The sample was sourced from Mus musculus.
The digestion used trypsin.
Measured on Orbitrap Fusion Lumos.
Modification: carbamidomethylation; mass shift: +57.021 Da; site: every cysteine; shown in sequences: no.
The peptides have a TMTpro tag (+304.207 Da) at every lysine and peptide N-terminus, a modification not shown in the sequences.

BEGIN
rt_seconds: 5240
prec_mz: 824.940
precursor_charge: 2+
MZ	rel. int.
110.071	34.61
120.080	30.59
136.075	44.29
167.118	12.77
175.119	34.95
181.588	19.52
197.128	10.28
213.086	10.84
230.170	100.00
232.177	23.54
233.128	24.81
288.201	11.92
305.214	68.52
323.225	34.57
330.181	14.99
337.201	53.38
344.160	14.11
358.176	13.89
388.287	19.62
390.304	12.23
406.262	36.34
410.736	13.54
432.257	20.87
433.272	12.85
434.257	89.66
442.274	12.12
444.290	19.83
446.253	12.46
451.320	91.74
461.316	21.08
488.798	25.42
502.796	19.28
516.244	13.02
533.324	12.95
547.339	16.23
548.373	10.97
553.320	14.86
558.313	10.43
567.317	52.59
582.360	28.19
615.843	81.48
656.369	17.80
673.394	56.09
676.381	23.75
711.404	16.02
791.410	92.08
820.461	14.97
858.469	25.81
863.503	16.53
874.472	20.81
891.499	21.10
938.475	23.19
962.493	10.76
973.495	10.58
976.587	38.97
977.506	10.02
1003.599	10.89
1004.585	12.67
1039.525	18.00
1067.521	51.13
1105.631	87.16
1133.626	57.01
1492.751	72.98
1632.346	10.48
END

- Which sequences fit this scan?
  ELEDFEMK 99%

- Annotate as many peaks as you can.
  120.080 -> imm(F), 305.214 -> tag ion, 406.262 -> a1, 434.257 -> b1, 451.320 -> y1, 547.339 -> b2, 582.360 -> y2, 676.381 -> b3, 711.404 -> y3, 791.410 -> b4, 858.469 -> y4, 938.475 -> b5, 973.495 -> y5, 1039.525 -> a6, 1067.521 -> b6